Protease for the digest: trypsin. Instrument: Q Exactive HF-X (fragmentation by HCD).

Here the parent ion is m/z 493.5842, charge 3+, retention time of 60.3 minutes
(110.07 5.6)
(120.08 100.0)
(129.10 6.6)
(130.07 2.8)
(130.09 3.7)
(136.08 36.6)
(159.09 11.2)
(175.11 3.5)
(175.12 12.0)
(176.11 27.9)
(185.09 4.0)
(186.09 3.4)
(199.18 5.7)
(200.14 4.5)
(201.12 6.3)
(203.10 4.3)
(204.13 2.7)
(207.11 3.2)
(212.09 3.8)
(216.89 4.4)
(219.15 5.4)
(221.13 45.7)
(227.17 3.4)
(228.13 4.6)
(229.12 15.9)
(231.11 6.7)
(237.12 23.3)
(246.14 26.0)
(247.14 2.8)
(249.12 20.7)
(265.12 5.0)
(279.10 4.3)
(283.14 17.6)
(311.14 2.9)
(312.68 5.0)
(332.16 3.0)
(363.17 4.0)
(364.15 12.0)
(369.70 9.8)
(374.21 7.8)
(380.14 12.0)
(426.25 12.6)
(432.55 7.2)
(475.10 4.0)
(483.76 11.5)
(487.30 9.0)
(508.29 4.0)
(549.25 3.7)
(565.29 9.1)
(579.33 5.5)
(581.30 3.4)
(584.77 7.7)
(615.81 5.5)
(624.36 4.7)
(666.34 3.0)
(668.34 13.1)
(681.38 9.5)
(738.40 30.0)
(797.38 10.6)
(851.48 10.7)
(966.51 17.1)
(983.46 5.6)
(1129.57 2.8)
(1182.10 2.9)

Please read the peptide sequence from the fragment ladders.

Taking the precursor at m/z 493.5842 with its charge of 3+, we get a neutral mass of 1477.731 Da.

y series, read from the C-terminus, beginning at water plus a proton (19.018):
y1 175.12: +156.10 = R
y3 374.21: +199.09 = maybe A + Q; order not shown
y4 487.30: +113.09 = L/I
y5 624.36: +137.06 = H
y6 681.38: +57.02 = G
y7 738.40: +57.02 = G
y8 851.48: +113.08 = L/I
y9 966.51: +115.03 = D
y10 1129.57: +163.06 = Y
Going from the last y ion to the whole peptide (MH+): 349.17 = unidentified residues

Together the steps give [gap 349.17]YDLGGHL[gap 199.09]R, with each open stretch written as its mass. Read L as L or I.

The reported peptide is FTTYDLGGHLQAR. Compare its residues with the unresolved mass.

The gap of 349.17 is FTT, calculated 349.164.
The gap of 199.09 is QA, calculated 199.096.
Peptide mass: 1477.731 Da (calculated).

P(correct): 0.99
Ions assigned: 175.12 = y1, 374.21 = y3, 487.30 = y4, 624.36 = y5, 312.68 = y5 2+, 681.38 = y6, 738.40 = y7, 369.70 = y7 2+, 851.48 = y8, 426.25 = y8 2+, 966.51 = y9, 483.76 = y9 2+, 1129.57 = y10, 565.29 = y10 2+, 615.81 = y11 2+, 666.34 = y12 2+, 249.12 = b2, 231.11 = b2-H2O, 332.16 = b3-H2O, 221.13 = a2, 175.11 = internal TT-CO, 185.09 = internal TT-H2O, 201.12 = internal DL-CO, 203.10 = internal TT, 228.13 = internal LGG, 229.12 = internal DL, 237.12 = internal TY-CO, 265.12 = internal TY, 279.10 = internal YD, 380.14 = internal TYD, 110.07 = Imm-H, 120.08 = Imm-F, 136.08 = Imm-Y
Further peaks fit a co-eluting peptide: FYANWESYKDR (3+, m/z 493.56): 311.14 = b2, 581.30 = y4, 668.34 = y5, 797.38 = y6, 983.46 = y7